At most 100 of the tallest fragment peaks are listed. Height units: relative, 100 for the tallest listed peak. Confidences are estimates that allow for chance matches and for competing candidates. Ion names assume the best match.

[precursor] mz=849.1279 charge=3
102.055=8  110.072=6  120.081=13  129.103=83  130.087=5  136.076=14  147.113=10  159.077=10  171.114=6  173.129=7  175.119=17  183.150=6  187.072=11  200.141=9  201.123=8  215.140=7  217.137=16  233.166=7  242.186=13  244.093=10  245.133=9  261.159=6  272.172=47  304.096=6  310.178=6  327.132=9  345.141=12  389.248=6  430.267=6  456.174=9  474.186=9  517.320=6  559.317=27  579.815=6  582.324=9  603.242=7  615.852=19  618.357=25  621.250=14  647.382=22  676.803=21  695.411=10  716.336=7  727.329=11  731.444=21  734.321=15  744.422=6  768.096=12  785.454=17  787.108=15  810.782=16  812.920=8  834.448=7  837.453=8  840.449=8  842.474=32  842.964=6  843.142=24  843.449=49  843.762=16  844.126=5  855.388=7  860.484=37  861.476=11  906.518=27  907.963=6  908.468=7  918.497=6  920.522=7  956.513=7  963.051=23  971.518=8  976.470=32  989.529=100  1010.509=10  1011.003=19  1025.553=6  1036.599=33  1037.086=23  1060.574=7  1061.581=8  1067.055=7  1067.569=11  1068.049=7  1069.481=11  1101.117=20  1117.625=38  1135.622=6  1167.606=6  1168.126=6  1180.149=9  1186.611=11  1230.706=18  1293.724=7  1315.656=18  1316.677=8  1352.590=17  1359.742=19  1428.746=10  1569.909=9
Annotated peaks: 989.529 [y8] | 843.449 [b15^2] | 1117.625 [y9] | 860.484 [y7] | 1036.599 [y17^2] | 842.474 [y14^2] | 976.470 [b9] | 559.317 [y9^2] | 906.518 [y15^2] | 618.357 [y5] | 963.051 [y16^2] | 731.444 [y6] | 1101.117 [y18^2] | 615.852 [y10^2] | 1359.742 [y11] | 1315.656 [b12] | 1230.706 [y10] | 175.119 [y1] | 785.454 [y13^2] | 810.782 [y21^3] | 787.108 [y20^3] | 621.250 [b6] | 242.186 [internal IK] | 120.081 [imm(F)] | 345.141 [b4] | 768.096 [y19^3] | 187.072 [b2] | 1186.611 [b11] | 159.077 [a2] | 1428.746 [b13] | 244.093 [b3] | 474.186 [b5] | 327.132 [b4-H2O] | 1569.909 [y13] | 456.174 [b5-H2O] | 1180.149 [y20^2] | 102.055 [imm(E)] | 971.518 [y8-H2O] | 603.242 [b6-H2O] | 215.140 [internal IT] | 716.336 [b7-H2O] | 908.468 [b16^2+i] | 233.166 [internal FI-CO] | 834.448 [b15-H2O^2] | 389.248 [y3] | 261.159 [internal FI] | 907.963 [b16^2]
Peptide matches:
* DAGTEFIKNPIEIKEEITQLTR	near certain
PTMs: none; Chemical formula: C112H185N29O38; Mass error: +7.2 ppm; Share of listed intensity explained: 58%; Backbone bonds with an ion: 18 of 21; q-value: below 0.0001; Source protein: Phenylalanine--tRNA ligase alpha subunit (pheS, Q6LX56); Location: 182-203; Species: Methanococcus maripaludis; Measured neutral mass: 2544.362 Da; Order not shown by the fragments: P10-I11, T18-Q19, L20-T21

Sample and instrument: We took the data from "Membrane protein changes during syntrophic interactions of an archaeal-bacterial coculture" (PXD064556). Species listed for the study: Nitratidesulfovibrio vulgaris str. Hildenborough and Methanococcus maripaludis S2. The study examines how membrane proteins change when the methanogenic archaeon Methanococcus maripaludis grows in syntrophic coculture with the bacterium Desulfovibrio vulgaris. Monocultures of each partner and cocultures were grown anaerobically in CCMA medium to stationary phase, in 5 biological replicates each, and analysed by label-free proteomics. Recorded for this sample: treatment: monoculture; material: whole cells; medium: CCMA medium, anaerobic, 37 °C; time: stationary phase. The peptides come from proteins digested with trypsin. Fragment spectra were generated by HCD and measured on Orbitrap Exploris 480.